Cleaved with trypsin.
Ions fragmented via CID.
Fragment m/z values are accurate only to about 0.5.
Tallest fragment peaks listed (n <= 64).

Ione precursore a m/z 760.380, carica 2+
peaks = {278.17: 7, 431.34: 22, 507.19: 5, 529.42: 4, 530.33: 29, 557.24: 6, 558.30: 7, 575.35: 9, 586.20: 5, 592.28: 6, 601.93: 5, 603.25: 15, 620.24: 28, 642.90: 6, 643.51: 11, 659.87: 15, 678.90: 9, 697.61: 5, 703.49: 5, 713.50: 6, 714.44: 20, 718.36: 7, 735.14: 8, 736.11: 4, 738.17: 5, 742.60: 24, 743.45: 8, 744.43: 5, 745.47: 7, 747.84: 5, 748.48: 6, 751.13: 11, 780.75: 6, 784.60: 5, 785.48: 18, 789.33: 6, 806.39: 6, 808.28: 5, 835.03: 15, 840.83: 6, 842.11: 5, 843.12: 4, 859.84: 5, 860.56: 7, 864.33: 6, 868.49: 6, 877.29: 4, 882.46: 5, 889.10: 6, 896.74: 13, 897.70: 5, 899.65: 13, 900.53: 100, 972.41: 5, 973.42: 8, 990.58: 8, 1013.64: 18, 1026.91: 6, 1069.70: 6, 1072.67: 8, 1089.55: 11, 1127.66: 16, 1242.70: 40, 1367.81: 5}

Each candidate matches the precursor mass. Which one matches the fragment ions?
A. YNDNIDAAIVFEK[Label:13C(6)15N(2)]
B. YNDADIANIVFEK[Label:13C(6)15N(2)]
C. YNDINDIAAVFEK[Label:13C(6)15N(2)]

Chosen: A (YNDNIDAAIVFEK[Label:13C(6)15N(2)]).

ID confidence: 0.99
Peak annotations: 278.17 is b2 | 431.34 is y3 | 507.19 is b4 | 530.33 is y4 | 592.28 is a5 | 603.25 is b5-NH3 | 620.24 is b5 | 643.51 is y5 | 678.90 is y12^2 | 714.44 is y6 | 718.36 is b6-NH3 | 785.48 is y7 | 789.33 is b7-NH3 | 806.39 is b7 | 877.29 is b8 | 882.46 is y8-H2O | 900.53 is y8 | 972.41 is b9-H2O | 973.42 is b9-NH3 | 990.58 is b9 | 1013.64 is y9 | 1072.67 is b10-NH3 | 1089.55 is b10 | 1127.66 is y10 | 1242.70 is y11